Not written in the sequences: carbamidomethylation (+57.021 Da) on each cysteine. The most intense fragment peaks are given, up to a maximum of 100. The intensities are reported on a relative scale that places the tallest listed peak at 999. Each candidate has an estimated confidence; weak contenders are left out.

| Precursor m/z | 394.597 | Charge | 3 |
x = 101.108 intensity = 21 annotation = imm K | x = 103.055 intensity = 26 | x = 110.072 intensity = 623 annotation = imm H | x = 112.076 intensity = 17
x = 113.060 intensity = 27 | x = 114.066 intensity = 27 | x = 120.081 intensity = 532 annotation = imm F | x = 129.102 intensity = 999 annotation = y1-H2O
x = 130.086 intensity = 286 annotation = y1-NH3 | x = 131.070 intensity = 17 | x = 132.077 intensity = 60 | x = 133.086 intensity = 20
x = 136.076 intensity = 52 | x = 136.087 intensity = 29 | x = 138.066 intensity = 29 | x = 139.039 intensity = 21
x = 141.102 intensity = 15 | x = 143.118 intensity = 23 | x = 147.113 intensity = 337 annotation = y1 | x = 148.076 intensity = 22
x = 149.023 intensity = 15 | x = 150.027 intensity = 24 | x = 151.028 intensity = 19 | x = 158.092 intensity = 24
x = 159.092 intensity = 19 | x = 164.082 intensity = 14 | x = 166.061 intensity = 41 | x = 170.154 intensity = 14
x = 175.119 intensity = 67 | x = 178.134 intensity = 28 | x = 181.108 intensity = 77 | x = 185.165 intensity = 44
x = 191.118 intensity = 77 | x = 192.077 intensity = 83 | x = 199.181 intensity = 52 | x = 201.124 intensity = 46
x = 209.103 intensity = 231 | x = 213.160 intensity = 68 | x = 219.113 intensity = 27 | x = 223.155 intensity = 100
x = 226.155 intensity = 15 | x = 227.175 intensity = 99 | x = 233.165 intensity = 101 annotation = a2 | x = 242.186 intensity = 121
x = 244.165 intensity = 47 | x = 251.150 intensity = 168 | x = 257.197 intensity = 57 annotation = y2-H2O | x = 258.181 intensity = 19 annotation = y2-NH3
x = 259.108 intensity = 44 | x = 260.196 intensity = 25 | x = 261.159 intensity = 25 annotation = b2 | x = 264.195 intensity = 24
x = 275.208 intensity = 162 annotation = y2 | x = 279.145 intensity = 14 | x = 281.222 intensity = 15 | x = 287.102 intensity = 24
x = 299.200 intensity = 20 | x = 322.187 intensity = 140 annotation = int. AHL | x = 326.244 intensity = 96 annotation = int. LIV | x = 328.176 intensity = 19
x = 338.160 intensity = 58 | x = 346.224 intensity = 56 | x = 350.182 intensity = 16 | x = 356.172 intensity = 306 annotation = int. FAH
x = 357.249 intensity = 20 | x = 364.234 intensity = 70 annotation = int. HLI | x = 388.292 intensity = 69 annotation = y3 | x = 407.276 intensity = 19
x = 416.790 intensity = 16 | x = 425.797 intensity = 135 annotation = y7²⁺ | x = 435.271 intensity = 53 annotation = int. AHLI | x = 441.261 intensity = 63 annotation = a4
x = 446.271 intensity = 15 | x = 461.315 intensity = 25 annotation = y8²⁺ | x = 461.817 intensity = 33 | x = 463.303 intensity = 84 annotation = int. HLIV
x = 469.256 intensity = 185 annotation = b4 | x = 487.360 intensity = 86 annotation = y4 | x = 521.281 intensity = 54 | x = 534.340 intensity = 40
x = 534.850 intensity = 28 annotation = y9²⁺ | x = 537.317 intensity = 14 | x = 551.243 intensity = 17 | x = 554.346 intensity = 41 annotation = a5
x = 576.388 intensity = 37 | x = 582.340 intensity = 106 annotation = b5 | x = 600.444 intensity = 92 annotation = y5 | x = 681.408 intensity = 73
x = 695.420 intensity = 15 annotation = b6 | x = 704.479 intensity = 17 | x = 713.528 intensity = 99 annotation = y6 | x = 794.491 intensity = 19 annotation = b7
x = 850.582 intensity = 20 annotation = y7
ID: IFAHLIVLKK
Confidence: 99%
Share of listed intensity explained: 66%
Source protein: Alpha-1-acid glycoprotein (Orm1, P02764)
Residues whose order the peaks leave open: none

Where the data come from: The origin of the sample is Rattus norvegicus. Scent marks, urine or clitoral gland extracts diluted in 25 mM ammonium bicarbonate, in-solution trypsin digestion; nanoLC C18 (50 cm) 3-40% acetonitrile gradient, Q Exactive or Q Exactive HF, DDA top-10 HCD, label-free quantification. Experimental condition: method: nanoLC-MS/MS, data-dependent acquisition, label-free. Digestion of the proteins employed trypsin.